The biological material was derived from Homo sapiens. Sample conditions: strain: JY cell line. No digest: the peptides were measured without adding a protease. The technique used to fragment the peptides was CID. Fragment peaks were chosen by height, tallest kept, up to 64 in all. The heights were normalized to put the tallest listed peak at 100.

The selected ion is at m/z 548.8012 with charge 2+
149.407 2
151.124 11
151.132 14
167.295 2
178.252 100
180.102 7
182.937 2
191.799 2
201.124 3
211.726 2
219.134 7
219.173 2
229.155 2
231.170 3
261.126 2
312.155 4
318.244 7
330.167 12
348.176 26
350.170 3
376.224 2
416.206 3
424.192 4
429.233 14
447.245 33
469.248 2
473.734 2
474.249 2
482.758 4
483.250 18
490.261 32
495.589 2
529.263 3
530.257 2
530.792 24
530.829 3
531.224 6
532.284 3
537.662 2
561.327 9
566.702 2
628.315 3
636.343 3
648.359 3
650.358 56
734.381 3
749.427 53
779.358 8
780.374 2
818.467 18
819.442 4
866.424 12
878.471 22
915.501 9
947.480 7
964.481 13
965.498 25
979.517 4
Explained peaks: 219.134 (y2 +TV), 348.176 (y3 +E), 447.245 (y4 +V), 261.126 (b2 +IM[Oxidation]), 424.192 (b3 +Y), 650.358 (b5 +LI), 749.427 (b6 +V), 878.471 (b7 +E), 979.517 (b8 +T), 201.124 (y2-18), 330.167 (y3-18), 429.233 (y4-18), 818.467 (y7-18), 965.498 (y8-18)
Best candidate: IM[Oxidation]YLIVETV (confidence 99%)
Molecular formula: C51H85N9O15S
Bonds covered: 6 of 8
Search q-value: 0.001
Order not fixed by the main ion series: I1-M2